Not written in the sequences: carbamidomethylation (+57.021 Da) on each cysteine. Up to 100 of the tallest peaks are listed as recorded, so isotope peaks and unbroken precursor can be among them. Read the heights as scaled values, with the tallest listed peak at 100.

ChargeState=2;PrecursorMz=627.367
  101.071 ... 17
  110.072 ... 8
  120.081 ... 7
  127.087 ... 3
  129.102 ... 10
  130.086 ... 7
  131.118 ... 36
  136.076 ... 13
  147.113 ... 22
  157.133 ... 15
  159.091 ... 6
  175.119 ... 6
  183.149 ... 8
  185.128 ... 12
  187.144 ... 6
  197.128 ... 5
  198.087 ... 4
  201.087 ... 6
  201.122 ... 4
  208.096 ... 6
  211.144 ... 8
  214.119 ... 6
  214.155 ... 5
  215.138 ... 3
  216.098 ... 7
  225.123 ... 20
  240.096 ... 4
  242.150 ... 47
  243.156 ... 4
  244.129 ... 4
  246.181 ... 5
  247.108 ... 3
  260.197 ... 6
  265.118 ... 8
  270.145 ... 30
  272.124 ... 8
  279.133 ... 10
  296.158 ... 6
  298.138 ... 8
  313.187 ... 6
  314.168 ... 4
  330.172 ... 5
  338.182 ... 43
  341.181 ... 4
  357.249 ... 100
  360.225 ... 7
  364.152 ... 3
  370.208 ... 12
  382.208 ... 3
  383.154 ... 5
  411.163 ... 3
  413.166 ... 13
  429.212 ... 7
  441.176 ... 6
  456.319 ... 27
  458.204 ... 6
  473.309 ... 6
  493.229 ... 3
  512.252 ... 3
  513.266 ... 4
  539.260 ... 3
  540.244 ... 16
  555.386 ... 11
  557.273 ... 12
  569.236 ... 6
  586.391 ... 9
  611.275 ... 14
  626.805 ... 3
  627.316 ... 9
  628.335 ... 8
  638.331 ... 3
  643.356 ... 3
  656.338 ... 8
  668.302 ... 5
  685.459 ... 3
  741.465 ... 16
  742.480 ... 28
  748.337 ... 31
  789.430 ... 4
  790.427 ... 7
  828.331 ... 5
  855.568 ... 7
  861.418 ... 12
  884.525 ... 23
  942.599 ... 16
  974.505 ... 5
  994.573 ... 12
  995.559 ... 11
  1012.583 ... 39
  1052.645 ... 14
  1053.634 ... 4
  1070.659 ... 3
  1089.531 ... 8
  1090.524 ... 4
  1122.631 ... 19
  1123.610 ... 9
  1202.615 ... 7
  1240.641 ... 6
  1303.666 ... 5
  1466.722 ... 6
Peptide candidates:
1. LQQE[Methyl]WVVPLK: 0.90
Monoisotopic mass: 1252.7180 Da | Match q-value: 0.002 | Measured neutral mass: 1252.719 Da | Stretches of unproven order: L1-Q2
Peaks accounted for: 101.071 = imm Q, 129.102 = y1-H2O, 130.086 = y1-NH3, 147.113 = y1, 159.091 = imm W, 214.155 = a2, 225.123 = b2-NH3, 242.150 = b2, 260.197 = y2, 357.249 = y3, 370.208 = b3, 429.212 = internal E[Methyl]WV, 456.319 = y4, 458.204 = internal QE[Methyl]W, 513.266 = b4, 555.386 = y5, 557.273 = internal QE[Methyl]WV, 741.465 = y6, 884.525 = y7, 994.573 = y8-H2O, 995.559 = y8-NH3, 1012.583 = y8, 1122.631 = y9-H2O, 1123.610 = y9-NH3

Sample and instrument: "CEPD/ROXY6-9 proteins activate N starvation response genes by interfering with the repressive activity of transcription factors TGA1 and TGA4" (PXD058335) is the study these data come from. The specimen is from Arabidopsis thaliana. Recorded for this sample: strain: Col-0; material: root; treatment: biotin 150 µM, 1 h; extract: streptavidin pull-down of biotinylated proteins. The proteins were cleaved with trypsin. Instrument used: Q Exactive HF. The peak lists were processed by MaxQuant, which moves fragments of known charge to their 1+ m/z.